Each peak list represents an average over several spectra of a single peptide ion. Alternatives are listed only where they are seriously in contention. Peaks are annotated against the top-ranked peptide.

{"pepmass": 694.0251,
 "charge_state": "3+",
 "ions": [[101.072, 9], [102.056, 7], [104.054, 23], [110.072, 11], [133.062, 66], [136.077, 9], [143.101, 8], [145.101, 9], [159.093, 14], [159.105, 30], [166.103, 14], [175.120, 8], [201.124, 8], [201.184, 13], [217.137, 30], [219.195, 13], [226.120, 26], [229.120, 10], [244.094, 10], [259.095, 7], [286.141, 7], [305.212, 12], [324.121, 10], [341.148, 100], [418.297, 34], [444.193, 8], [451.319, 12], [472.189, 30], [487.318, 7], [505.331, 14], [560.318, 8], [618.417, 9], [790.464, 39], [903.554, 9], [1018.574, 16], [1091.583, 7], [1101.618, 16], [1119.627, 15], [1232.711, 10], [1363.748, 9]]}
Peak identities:
mz,ion
101.072,Q immonium
104.054,M immonium
133.062,y1
229.120,y2-NH3
286.141,int LGD
305.212,whole tag
341.148,int PQD
418.297,b1
472.189,int MPQD
487.318,b2-H2O
505.331,b2
618.417,b3
790.464,b5
903.554,b6
1018.574,b7
1101.618,b8-H2O
1119.627,b8
1232.711,b9
1363.748,b10
Candidate peptides:
1) (itraq8)-LSLGDLDTLMPQDMIN, 0.99
Modified residues: an iTRAQ 8-plex tag on the N-terminus | Molecular formula: C82[13C]7H150N21[15N]O30S2 | Matched intensity: 63% | Organism: Escherichia coli

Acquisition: Sample from Escherichia coli. The data were collected using HCD fragmentation.